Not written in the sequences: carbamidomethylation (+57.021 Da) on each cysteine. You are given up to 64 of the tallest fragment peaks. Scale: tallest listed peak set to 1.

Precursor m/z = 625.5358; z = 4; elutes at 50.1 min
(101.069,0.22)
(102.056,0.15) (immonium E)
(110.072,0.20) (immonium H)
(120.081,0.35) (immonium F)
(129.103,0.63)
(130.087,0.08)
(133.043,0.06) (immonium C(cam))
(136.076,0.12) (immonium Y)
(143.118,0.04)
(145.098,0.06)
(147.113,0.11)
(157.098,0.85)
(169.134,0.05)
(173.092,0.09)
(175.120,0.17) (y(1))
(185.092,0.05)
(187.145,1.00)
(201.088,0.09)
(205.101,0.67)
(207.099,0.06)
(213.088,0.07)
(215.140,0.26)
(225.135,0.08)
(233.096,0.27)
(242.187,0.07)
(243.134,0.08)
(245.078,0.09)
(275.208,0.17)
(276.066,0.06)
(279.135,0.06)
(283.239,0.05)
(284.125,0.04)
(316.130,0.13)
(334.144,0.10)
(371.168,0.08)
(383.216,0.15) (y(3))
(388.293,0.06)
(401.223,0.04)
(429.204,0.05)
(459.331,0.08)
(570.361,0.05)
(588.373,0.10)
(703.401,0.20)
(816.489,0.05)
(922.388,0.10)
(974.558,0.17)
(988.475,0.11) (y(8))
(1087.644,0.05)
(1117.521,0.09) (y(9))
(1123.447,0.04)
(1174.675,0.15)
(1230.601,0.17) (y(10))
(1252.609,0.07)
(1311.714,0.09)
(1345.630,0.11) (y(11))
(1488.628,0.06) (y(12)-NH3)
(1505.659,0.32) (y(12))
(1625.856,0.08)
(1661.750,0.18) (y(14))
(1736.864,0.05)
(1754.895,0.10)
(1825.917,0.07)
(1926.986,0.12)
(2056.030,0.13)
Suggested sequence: NANIDYFGVCDLEGNRYDAHR
Certainty: 90%
Mods: only the fixed ones
Formula: C106H155N33O36S
Precursor error: +4.3 ppm
Share of listed intensity explained: 23%
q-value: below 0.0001
Observed mass: 2498.114 Da
Another precursor seems to contribute: TMTIETAEEANHSIGTIDEALKK, charge 4, m/z 626.32; its peaks: 147.113 -> y(1); 233.096 -> b(2); 275.208 -> y(2); 334.144 -> b(3); 388.293 -> y(3); 459.331 -> y(4); 588.373 -> y(5); 703.401 -> y(6); 816.489 -> y(7); 974.558 -> y(9); 1087.644 -> y(10); 1174.675 -> y(11); 1625.856 -> y(15); 1754.895 -> y(16); 1926.986 -> y(18); 2056.030 -> y(19)

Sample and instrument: Digestion enzyme: trypsin. The instrument used was Q Exactive.